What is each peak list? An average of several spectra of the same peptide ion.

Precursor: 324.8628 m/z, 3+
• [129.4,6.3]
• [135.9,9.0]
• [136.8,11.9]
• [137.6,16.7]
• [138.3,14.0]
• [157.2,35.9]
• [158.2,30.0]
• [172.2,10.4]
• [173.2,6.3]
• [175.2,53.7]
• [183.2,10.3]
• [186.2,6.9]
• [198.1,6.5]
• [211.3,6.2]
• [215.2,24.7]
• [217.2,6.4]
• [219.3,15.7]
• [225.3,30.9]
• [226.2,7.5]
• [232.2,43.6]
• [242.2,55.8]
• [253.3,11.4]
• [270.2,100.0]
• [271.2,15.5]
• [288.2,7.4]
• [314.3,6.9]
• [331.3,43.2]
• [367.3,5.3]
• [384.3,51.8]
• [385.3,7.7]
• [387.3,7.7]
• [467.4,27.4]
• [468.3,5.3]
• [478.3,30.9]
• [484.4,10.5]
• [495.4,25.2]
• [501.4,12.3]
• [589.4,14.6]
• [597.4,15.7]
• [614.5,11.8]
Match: RLPQFVGR (very high, 99%)
Modified residues: none; Elemental formula: C44H73N15O10; Monoisotopic mass: 971.5665 Da; Bond coverage: 6 of 7
Annotated peaks:
b2^2	135.9
y1-18	157.2
y1	175.2
y2-17	215.2
y2	232.2
a2	242.2
b2-17	253.3
b2	270.2
y3-17	314.3
y3	331.3
b3	367.3
y4	478.3
b4	495.4
y5-17	589.4

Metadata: Sample source (organism): Zea mays. These are HCD spectra. Expect fragment mass errors of up to 0.5 m/z.